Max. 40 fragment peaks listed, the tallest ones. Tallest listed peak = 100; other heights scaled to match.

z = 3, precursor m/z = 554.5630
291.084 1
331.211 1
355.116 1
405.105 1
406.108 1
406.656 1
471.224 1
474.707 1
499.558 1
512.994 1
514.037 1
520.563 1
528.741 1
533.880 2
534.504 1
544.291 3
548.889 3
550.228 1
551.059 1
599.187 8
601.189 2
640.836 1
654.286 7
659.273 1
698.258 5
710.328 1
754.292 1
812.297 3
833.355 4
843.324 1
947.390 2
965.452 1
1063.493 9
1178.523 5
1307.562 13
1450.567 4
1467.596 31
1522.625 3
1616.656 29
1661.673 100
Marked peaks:
1063.49  y8
1178.52  y9 +D
1307.56  y10 +E
654.29  y10^2+
1467.60  y11 +C[+57.0215]
355.12  b2 +H[+57.0215]C[+57.0215]
599.19  b4 +ED
698.26  b5 +V
812.30  b6 +N
406.66  b6^2+
833.36  y6-NH3
947.39  y7-NH3
1450.57  y11-NH3
548.89  prec-NH3^3+
1661.67  prec
405.11  internal C[+57.0215]ED
Candidates: {"H[+57.0215]C[+57.0215]EDVNEC[+57.0215]ETRR": "favoured, 70%", "[+57.0215]-HC[+57.0215]EDVNEC[+57.0215]ETRR": "outside chance, 20%"}
Protein's organism: Mus musculus
Precursor neutral mass: 1660.667 Da

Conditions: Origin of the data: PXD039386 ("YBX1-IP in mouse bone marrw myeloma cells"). Derived from Mus musculus. Sample conditions: material: bone marrow myeloma cells; treatment: immunoprecipitation with anti-YBX1 antibody; extract: YBX1 immunoprecipitate, in-gel trypsin digest. The protease here was trypsin. MS instrument: Q Exactive HF | fragmentation: CID.